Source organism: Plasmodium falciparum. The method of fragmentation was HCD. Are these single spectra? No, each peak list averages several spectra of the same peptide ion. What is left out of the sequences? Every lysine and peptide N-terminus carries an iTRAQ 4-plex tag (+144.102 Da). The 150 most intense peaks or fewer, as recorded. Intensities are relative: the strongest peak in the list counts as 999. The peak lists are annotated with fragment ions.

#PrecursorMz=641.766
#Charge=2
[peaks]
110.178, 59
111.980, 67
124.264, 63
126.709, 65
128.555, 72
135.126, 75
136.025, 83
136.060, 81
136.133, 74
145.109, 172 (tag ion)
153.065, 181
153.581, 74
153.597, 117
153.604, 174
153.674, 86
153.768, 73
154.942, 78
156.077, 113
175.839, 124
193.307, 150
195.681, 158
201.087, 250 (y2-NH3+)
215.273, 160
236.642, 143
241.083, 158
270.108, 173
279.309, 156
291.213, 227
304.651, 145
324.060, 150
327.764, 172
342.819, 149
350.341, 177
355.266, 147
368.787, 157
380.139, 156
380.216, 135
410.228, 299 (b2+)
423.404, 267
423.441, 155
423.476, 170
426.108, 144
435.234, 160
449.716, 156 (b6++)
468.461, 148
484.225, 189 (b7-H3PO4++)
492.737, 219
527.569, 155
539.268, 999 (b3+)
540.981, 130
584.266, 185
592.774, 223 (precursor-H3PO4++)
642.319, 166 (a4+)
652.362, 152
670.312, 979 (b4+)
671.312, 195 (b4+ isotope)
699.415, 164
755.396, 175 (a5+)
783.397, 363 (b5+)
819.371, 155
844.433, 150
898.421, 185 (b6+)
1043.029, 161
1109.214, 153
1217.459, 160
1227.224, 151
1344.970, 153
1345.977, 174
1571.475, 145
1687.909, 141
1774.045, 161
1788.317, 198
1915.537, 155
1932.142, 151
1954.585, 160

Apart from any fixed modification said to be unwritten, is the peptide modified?
Yes, it carries phosphorylation on S7.

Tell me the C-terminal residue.
A, alanine.

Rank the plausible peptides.
QHEMLDS(+79.97)QA - almost certain, 99%

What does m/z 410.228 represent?
The ion observed at m/z 410.228 is b2+. It represents the first 2 residues (QH), charge 1+.

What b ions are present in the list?
b2, b3, b4, b5 and b6.